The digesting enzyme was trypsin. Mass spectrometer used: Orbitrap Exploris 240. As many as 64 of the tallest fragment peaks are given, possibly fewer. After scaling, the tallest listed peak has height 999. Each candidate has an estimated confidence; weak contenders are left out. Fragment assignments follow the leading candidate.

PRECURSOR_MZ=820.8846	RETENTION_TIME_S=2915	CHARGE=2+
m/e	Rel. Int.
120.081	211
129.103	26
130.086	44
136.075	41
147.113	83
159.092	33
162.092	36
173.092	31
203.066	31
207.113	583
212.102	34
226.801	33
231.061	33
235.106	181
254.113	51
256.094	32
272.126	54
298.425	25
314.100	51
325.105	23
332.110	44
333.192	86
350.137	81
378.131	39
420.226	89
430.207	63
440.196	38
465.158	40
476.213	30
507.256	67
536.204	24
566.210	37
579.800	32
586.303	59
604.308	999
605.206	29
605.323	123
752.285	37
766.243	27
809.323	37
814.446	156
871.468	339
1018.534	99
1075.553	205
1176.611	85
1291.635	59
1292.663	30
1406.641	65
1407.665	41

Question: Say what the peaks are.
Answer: y1 (147.113), y2 (333.192), y3 (420.226), y4 (507.256), y5 (604.308), y7 (814.446), y8 (871.468), y9 (1018.534), y10 (1075.553), y11 (1176.611), y12 (1291.635), b2 (235.106), b3 (350.137), b4 (465.158), b5 (566.210), y1-H2O (129.103), y1-NH3 (130.086), y5-H2O (586.303), y11-H2O(2+) (579.800), b7-H2O (752.285), a2 (207.113), internal-DD-CO (203.066), internal-DD (231.061), internal-PSS-H2O (254.113), internal-PSS (272.126), internal-DDT-H2O (314.100), internal-DDT (332.110), internal-FDD (378.131), imm. F (120.081), imm. W (159.092)

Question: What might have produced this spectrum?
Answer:
1. SFDDTGFGPIPSSWK	99%

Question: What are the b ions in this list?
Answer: b2, b3, b4 and b5.